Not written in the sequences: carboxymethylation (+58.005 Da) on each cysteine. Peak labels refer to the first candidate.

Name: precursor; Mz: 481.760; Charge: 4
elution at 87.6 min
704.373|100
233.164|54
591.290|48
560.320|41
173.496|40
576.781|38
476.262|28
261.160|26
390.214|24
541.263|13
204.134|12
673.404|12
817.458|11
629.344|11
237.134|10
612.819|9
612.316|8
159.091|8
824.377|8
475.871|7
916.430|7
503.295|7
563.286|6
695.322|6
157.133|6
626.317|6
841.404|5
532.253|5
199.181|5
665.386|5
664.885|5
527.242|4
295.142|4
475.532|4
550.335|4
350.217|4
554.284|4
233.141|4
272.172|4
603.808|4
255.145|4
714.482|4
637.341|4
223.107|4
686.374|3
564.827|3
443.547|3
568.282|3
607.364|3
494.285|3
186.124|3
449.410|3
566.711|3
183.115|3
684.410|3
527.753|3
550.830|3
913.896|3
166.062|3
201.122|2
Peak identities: no ion series assigned
Candidate sequences: unassigned

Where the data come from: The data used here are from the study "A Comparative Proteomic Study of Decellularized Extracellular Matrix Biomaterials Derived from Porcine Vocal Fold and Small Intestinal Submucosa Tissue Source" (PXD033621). organism=Sus scrofa. Recorded for this sample: material: vocal fold; treatment: native (not decellularized). Enzyme: trypsin. Instrument = Orbitrap Fusion.